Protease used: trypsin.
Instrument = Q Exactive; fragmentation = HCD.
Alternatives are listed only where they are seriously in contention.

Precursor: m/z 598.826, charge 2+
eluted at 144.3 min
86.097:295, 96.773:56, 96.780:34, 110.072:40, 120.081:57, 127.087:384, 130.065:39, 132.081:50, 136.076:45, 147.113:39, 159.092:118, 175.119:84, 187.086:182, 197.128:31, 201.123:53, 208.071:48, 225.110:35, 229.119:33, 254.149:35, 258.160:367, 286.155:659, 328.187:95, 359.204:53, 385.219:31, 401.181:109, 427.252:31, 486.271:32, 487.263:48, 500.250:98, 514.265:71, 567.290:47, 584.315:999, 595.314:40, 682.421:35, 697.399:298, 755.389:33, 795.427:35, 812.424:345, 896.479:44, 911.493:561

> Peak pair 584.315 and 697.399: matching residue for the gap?
A gap of 113.084 fits leucine or isoleucine (L/I), residue mass 113.084.

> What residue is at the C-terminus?
R, that is, arginine.

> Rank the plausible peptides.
{"VWVDLPGAPSR": "almost certain, 99%"}

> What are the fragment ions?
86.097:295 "Imm-L/I", 96.773:56 "unassigned", 96.780:34 "unassigned", 110.072:40 "unassigned", 120.081:57 "unassigned", 127.087:384 "unassigned", 130.065:39 "unassigned", 132.081:50 "unassigned", 136.076:45 "unassigned", 147.113:39 "unassigned", 159.092:118 "Imm-W", 175.119:84 "y1", 187.086:182 "unassigned", 197.128:31 "unassigned", 201.123:53 "internal DL-CO", 208.071:48 "unassigned", 225.110:35 "unassigned", 229.119:33 "internal DL", 254.149:35 "unassigned", 258.160:367 "a2", 286.155:659 "b2", 328.187:95 "internal VDL", 359.204:53 "y3", 385.219:31 "b3", 401.181:109 "internal WVD", 427.252:31 "unassigned", 486.271:32 "unassigned", 487.263:48 "y5", 500.250:98 "b4", 514.265:71 "internal WVDL", 567.290:47 "y6-NH3", 584.315:999 "y6", 595.314:40 "unassigned", 682.421:35 "unassigned", 697.399:298 "y7", 755.389:33 "unassigned", 795.427:35 "unassigned", 812.424:345 "y8", 896.479:44 "unassigned", 911.493:561 "y9"

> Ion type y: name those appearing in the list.
y1, y3, y5, y6, y7, y8 and y9.

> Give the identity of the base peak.
The peak at m/z 584.315 is assigned to y6, which represents the last 6 residues (PGAPSR), charge 1+.